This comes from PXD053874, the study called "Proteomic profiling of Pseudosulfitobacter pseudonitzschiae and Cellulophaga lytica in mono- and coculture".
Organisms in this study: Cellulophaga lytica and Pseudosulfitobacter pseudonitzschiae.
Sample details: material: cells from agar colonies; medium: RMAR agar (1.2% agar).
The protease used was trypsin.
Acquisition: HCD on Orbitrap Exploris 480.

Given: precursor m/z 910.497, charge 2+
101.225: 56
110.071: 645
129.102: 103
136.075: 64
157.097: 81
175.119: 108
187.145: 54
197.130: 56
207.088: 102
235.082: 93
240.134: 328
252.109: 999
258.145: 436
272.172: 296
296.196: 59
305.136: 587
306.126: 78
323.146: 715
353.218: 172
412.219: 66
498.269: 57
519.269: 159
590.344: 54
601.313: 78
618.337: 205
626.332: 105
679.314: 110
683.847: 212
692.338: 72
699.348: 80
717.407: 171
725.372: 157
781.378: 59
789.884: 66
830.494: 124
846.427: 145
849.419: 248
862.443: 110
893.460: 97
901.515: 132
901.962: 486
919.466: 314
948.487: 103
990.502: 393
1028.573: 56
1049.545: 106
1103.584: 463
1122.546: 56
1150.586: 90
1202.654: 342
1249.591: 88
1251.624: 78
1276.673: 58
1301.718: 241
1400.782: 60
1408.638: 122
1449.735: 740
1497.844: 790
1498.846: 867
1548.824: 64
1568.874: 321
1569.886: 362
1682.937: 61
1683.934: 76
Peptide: HNAPVVVIAGGLGSFEPR
Probability: 99%
Mods: none
Elemental formula: C82H130N24O23
Share of listed intensity explained: 70%
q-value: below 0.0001
Protein's organism: Cellulophaga lytica
Measured neutral mass: 1818.979 Da
Order taken from the database: G11-L12, G13-E16
Peak identities: imm H 110.071, y1 175.119, int(PV) 197.130, b2-NH3 235.082, int(LGS-H2O) 240.134, b2 252.109, int(LGS) 258.145, y2 272.172, int(PVV) 296.196, b3-H2O 305.136, b3 323.146, b5 519.269, a6 590.344, b6-NH3 601.313, b6 618.337, y6 692.338, b7 717.407, b8 830.494, y8 862.443, y9 919.466, y10 990.502, y11 1103.584, y12 1202.654, y13 1301.718, y14 1400.782, y15 1497.844, y15 isotope 1498.846, b16 1548.824, y16 1568.874, y16 isotope 1569.886, y17 1682.937, y17 isotope 1683.934